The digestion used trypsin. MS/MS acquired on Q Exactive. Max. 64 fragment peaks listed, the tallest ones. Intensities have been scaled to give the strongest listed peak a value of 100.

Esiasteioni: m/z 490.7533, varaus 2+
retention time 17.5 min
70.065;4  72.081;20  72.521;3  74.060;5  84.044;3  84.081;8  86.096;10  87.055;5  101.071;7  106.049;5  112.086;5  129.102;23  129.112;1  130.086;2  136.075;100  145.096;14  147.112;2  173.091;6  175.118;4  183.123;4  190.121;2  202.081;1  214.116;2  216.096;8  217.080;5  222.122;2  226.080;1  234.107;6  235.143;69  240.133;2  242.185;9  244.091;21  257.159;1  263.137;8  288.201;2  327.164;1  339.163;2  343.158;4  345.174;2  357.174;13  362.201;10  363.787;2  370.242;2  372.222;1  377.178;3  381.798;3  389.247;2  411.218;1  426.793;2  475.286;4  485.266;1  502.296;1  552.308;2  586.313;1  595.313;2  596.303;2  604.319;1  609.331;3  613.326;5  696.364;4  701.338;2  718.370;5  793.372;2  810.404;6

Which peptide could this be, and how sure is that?
YVNELKQS - very high, 99%

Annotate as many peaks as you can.
- 72.081: immonium V
- 84.044: immonium E-H2O
- 84.081: immonium K-NH3
- 86.096: immonium L/I
- 87.055: immonium N
- 101.071: immonium Q
- 106.049: y1+
- 136.075: immonium Y
- 214.116: VN internal
- 216.096: y2-H2O+
- 217.080: y2-NH3+
- 226.080: NE-H2O internal
- 234.107: y2+
- 235.143: a2+
- 242.185: LK internal
- 244.091: NE internal
- 257.159: KQ internal
- 263.137: b2+
- 339.163: NEL-H2O internal
- 343.158: VNE internal
- 345.174: y3-NH3+
- 357.174: NEL internal
- 362.201: y3+
- 370.242: LKQ internal
- 377.178: b3+
- 475.286: y4+
- 485.266: NELK internal
- 586.313: y5-H2O+
- 604.319: y5+
- 701.338: y6-NH3+
- 718.370: y6+
Likely also present: TANSGYLTR (2+), giving b2+ 173.091, y1+ 175.118, y3+ 389.247, y4+ 552.308, y5+ 609.331, y6+ 696.364, y7+ 810.404